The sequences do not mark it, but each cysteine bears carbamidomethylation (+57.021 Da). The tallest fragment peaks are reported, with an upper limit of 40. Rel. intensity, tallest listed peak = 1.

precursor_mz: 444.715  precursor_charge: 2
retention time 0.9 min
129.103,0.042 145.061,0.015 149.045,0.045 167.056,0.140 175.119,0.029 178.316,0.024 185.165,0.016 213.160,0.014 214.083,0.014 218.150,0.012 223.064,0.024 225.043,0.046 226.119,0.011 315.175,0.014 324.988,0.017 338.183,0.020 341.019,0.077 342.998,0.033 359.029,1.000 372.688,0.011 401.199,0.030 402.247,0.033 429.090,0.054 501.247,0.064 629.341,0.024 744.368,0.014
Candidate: SGDKYYR
Assignment confidence: 0.90
Runners-up: none in contention
Mods: none
Formula: C39H57N11O13
Calculated monoisotopic mass: 887.4137 Da
Bonds covered: 6 of 6
Species: Homo sapiens
Measured neutral mass: 887.415 Da
Peptide ends: one end was not made by the enzyme
Assignments:
129.103,0.042(?) 145.061,0.015(b2+) 149.045,0.045(?) 167.056,0.140(?) 175.119,0.029(y1+) 178.316,0.024(?) 185.165,0.016(?) 213.160,0.014(?) 214.083,0.014(?) 218.150,0.012(?) 223.064,0.024(?) 225.043,0.046(?) 226.119,0.011(?) 315.175,0.014(y4++) 324.988,0.017(?) 338.183,0.020(y2+) 341.019,0.077(?) 342.998,0.033(?) 359.029,1.000(?) 372.688,0.011(y5++) 401.199,0.030(y6++) 402.247,0.033(?) 429.090,0.054(?) 501.247,0.064(y3+) 629.341,0.024(y4+) 744.368,0.014(y5+)

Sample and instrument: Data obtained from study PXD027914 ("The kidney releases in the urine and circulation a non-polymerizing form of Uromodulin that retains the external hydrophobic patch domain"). The sample was sourced from Homo sapiens. Experimental condition: method: Orbitrap Fusion Lumos, trypsin digest, EThcD. Proteins were cut into peptides with trypsin. Fragment ions were generated by HCD.